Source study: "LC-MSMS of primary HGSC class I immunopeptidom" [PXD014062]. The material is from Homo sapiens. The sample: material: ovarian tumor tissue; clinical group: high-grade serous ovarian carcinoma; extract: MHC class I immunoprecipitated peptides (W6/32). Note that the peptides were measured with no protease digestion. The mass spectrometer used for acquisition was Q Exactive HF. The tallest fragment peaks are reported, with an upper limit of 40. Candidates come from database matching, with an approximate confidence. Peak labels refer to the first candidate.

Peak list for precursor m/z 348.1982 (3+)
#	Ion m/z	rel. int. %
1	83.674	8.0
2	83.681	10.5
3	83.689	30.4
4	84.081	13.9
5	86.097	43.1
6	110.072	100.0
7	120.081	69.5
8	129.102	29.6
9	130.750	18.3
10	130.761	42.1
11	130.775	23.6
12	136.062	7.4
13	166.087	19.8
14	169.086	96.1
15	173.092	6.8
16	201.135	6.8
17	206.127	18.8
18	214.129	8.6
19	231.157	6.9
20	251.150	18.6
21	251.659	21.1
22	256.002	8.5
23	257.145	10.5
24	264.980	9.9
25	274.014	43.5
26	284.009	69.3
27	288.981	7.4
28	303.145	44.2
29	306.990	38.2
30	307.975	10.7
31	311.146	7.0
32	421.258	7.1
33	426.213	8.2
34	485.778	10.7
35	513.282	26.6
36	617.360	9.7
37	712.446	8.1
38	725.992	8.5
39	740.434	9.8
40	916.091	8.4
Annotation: 110.072 -> immonium H | 120.081 -> immonium F | 303.145 -> y2 | 86.097 -> immonium L/I | 513.282 -> y4 | 166.087 -> y1 | 206.127 -> b4-H2O^2 | 84.081 -> immonium K-NH3 | 257.145 -> y4^2 | 740.434 -> b7 | 214.129 -> b2 | 712.446 -> a7
Candidates, best first: {"GRKSTPLHF": 0.99}
Modified residues: none
Formula: C47H75N15O12
Bond coverage: 4 of 8
From protein: Poly [ADP-ribose] polymerase tankyrase-2 (TNKS2, Q9H2K2)
Position in protein: 56-64
Protein's organism: Homo sapiens